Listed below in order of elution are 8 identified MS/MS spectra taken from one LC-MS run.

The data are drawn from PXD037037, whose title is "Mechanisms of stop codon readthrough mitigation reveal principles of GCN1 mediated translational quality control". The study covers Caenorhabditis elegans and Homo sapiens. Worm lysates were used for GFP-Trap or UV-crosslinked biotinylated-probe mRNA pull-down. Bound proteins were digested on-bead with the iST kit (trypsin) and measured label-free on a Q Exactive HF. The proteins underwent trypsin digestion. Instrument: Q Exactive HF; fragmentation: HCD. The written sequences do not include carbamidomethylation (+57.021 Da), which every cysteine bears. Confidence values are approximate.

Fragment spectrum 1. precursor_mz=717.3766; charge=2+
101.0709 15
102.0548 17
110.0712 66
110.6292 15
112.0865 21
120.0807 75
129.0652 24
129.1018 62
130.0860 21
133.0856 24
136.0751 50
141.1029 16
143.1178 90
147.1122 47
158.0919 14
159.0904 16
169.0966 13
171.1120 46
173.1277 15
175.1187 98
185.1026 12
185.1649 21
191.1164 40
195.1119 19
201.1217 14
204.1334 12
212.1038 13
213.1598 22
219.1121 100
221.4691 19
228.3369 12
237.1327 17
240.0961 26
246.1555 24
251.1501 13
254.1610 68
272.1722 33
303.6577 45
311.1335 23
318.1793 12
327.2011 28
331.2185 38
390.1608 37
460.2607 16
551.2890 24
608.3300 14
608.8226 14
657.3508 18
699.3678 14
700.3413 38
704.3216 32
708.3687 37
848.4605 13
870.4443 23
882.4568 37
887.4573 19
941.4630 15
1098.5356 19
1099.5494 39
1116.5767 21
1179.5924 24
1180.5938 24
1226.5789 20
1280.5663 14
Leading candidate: FAVGTAGLGAEERR
Confidence: 90%
Close rivals: -
Modifications: none | Monoisotopic mass: 1432.7423 Da | Precursor error: -2.5 ppm | Explained intensity: 34% | Bond coverage: 6 of 13 | Species: Homo sapiens | Residues the ladder does not order: F1-A2, G4-A6, G7-E11
Annotation:
102.0548	imm E
112.0865	imm R-NH3
120.0807	imm F
158.0919	y(1)-NH3
175.1187	y(1)
191.1164	a(2)
219.1121	b(2)
318.1793	b(3)
331.2185	y(2)
460.2607	y(3)
608.3300	y(12)^2+
700.3413	y(6)-NH3
708.3687	precursor-H2O^2+
870.4443	y(8)-NH3
887.4573	y(8)
941.4630	y(9)-NH3
1099.5494	y(11)-NH3
1116.5767	y(11)

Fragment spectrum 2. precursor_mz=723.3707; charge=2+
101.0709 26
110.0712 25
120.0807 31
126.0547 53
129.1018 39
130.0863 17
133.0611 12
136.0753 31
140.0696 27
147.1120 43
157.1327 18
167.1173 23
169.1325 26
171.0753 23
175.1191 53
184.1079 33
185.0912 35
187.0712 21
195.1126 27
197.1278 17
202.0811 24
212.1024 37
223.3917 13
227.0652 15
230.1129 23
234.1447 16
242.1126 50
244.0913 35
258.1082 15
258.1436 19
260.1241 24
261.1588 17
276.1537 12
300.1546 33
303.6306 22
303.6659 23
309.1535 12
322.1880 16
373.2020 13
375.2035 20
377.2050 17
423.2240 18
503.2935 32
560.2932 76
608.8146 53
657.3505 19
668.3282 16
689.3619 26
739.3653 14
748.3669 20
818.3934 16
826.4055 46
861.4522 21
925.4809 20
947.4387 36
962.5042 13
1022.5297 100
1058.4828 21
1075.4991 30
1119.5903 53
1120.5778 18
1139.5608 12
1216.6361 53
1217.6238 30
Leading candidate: QTPPPVSATSGTFR
Confidence: 99%
Close rivals: -
Modifications: none | Monoisotopic mass: 1444.7310 Da | Precursor error: -2.9 ppm | Explained intensity: 43% | Bond coverage: 9 of 13 | Species: Homo sapiens | Residues the ladder does not order: Q1-T2, T9-T12
Annotation:
101.0709	a(1)
120.0807	imm F
175.1191	y(1)
212.1024	b(2)-H2O
230.1129	b(2)
242.1126	SAT-H2O internal
258.1436	VSA internal
260.1241	SAT internal
309.1535	b(3)-H2O
322.1880	y(2)
560.2932	y(11)^2+
608.8146	y(12)^2+
668.3282	y(6)
689.3619	b(7)-H2O
739.3653	y(7)
826.4055	y(8)
861.4522	b(9)-H2O
925.4809	y(9)
1022.5297	y(10)
1119.5903	y(11)
1216.6361	y(12)

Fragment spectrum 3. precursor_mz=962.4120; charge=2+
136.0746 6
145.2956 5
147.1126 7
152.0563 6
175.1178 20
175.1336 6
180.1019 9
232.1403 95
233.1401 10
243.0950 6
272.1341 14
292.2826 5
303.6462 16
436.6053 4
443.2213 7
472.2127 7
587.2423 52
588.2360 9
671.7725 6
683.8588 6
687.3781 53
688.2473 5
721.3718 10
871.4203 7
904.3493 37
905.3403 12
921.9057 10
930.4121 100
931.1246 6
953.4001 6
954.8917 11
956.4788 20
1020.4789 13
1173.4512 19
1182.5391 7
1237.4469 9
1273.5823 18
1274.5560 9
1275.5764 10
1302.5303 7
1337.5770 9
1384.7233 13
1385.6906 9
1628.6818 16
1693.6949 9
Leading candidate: RDAEDAMDAM[Oxidation]DGAVLDGR
Confidence: 90%
Close rivals: -
Modifications: oxidation on M10 | Monoisotopic mass: 1922.8098 Da | Precursor error: -0.2 ppm | Explained intensity: 69% | Bond coverage: 7 of 17 | Species: Homo sapiens | Residues the ladder does not order: R1-D2, A3-E4, A6-D8, A9-D11, G12-D16
Annotation:
175.1178	y(1)
232.1403	y(2)
272.1341	b(2)
443.2213	y(4)-NH3
472.2127	b(4)
587.2423	b(5)
687.3781	y(7)
904.3493	b(8)
930.4121	precursor-CH4SO^2+
953.4001	precursor-H2O^2+
956.4788	y(10)-CH4SO
1020.4789	y(10)
1173.4512	b(11)-CH4SO
1237.4469	b(11)
1273.5823	y(13)-CH4SO
1337.5770	y(13)
1628.6818	b(16)-CH4SO

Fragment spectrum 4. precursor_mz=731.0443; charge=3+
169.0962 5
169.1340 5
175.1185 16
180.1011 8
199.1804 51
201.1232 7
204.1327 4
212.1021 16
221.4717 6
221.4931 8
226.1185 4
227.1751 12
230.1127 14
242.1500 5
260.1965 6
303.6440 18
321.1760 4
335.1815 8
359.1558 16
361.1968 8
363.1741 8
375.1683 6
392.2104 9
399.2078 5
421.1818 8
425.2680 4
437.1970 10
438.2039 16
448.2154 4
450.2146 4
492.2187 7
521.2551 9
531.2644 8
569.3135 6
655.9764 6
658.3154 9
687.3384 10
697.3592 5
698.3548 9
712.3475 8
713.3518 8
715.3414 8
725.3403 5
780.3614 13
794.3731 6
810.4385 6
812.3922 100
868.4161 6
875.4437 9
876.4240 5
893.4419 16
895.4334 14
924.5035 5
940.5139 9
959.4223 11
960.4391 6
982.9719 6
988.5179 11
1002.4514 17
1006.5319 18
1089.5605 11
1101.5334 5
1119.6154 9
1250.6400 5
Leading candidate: LLPAGHSVSGSLLM[Oxidation]PGHEASSK
Confidence: 90%
Close rivals: -
Modifications: oxidation on M14 | Monoisotopic mass: 2190.1103 Da | Precursor error: +0.4 ppm | Explained intensity: 43% | Bond coverage: 10 of 21 | Species: Homo sapiens | Residues the ladder does not order: P3-S11, S20-K22
Annotation:
199.1804	a(2)
226.1185	PAG internal
227.1751	b(2)
321.1760	y(3)
363.1741	PAGH internal
392.2104	y(4)
421.1818	PGHE internal
492.2187	PGHEA internal
521.2551	y(5)
658.3154	y(6)
715.3414	y(7)
794.3731	y(8)-H2O
812.3922	y(8)
959.4223	y(9)
982.9719	y(20)^2+
988.5179	b(11)-H2O
1006.5319	b(11)
1119.6154	b(12)

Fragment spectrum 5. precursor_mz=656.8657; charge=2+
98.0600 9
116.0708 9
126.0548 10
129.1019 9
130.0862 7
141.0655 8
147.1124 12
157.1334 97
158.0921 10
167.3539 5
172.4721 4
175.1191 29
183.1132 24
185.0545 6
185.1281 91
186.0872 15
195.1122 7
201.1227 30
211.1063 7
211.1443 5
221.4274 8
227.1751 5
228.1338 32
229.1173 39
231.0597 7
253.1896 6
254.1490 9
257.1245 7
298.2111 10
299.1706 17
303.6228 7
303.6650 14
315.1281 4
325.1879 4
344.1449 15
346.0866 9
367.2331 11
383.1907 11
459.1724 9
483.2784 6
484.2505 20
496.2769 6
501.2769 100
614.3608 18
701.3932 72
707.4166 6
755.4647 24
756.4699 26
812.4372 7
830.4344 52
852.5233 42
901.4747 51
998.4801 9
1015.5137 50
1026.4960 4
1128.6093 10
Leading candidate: ALLNAESLPTQR
Confidence: 99%
Close rivals: -
Modifications: none | Monoisotopic mass: 1311.7147 Da | Precursor error: +1.7 ppm | Explained intensity: 66% | Bond coverage: 8 of 11 | Species: Homo sapiens | Residues the ladder does not order: A1-L2, P9-Q11
Annotation:
157.1334	a(2)
158.0921	y(1)-NH3
175.1191	y(1)
183.1132	SL-H2O internal
185.1281	b(2)
186.0872	NA internal
201.1227	SL internal
211.1443	LP internal
227.1751	LL internal
228.1338	LN internal
298.2111	b(3)
299.1706	LNA internal
315.1281	NAE internal
484.2505	y(4)-NH3
501.2769	y(4)
614.3608	y(5)
701.3932	y(6)
830.4344	y(7)
901.4747	y(8)
998.4801	y(9)-NH3
1015.5137	y(9)

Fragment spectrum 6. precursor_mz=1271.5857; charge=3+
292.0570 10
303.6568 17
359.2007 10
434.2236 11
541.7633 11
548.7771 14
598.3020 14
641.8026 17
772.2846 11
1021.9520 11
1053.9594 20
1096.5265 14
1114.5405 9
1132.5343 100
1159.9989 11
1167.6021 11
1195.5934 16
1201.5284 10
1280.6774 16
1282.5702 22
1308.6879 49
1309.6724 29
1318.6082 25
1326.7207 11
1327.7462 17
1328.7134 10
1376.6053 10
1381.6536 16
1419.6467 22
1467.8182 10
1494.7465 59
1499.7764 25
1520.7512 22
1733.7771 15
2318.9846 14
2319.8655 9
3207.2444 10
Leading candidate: ADPGRQESLQAEVIPDPM[Oxidation]EGEQTWPTEEELSEAK
Confidence: 90%
Close rivals: -
Modifications: oxidation on M18 | Monoisotopic mass: 3811.7371 Da | Precursor error: -0.5 ppm | Explained intensity: 47% | Bond coverage: 10 of 33 | Species: Homo sapiens | Residues the ladder does not order: A1-Q10, A11-E12, P15-D16, P17-E19, G20-Q22, P25-L30, S31-K34
Annotation:
434.2236	y(4)
541.7633	b(10)^2+
641.8026	b(12)^2+
1021.9520	y(18)-CH4SO^2+
1053.9594	y(18)^2+
1132.5343	y(10)
1159.9989	y(20)^2+
1318.6082	y(11)
1381.6536	b(13)
1419.6467	y(12)
1494.7465	b(14)
1733.7771	y(15)
2318.9846	y(20)

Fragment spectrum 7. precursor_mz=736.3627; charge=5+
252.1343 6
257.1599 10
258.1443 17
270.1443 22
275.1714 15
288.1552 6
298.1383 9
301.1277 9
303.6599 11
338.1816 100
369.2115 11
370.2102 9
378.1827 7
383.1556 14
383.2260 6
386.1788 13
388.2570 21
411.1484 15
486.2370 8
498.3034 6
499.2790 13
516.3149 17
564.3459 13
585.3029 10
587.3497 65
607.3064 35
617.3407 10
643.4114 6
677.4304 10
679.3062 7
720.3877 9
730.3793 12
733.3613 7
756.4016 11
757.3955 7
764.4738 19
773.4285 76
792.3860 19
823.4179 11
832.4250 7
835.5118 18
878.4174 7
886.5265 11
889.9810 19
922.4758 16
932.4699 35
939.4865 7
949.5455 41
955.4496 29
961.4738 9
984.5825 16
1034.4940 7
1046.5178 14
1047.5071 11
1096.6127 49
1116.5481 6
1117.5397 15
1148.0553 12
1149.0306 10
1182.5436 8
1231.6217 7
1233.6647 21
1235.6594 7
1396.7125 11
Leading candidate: THVPM[Oxidation]LQVWTADKPHPQEEYLDCLWAQIQK
Confidence: 90%
Close rivals: -
Modifications: oxidation on M5 | Monoisotopic mass: 3676.7807 Da | Precursor error: -1.0 ppm | Explained intensity: 40% | Bond coverage: 9 of 29 | Species: Homo sapiens | Residues the ladder does not order: T1-V3, P4-Q7, W9-C23, Q29-K30
Annotation:
257.1599	y(2)-H2O
258.1443	y(2)-NH3
275.1714	y(2)
338.1816	b(3)
370.2102	QIQ internal
388.2570	y(3)
486.2370	PM[Oxidation]LQ internal
498.3034	y(4)-H2O
499.2790	y(4)-NH3
516.3149	y(4)
585.3029	PM[Oxidation]LQV internal
587.3497	y(5)
756.4016	y(6)-NH3
773.4285	y(6)
823.4179	b(7)
886.5265	y(7)
922.4758	b(8)
1047.5071	b(18)-H2O^2+

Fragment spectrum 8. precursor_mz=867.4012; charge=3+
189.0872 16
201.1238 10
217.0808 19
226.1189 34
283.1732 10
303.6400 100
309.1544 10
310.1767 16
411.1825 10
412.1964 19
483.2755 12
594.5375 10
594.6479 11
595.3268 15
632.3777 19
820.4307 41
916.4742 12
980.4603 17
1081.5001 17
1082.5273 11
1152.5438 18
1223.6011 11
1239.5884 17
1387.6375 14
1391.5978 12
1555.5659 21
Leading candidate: TDSEDNPQTLLFSATCPQWVYK
Confidence: 90%
Close rivals: -
Modifications: only the fixed ones | Monoisotopic mass: 2599.1901 Da | Precursor error: -3.2 ppm | Explained intensity: 39% | Bond coverage: 8 of 21 | Species: Homo sapiens | Residues the ladder does not order: T1-D2, S3-F12, P17-Q18, W19-V20, Y21-K22
Annotation:
189.0872	a(2)
217.0808	b(2)
310.1767	y(2)
412.1964	PQW internal
595.3268	y(4)
820.4307	y(6)
980.4603	y(7)
1081.5001	y(8)
1152.5438	y(9)
1239.5884	y(10)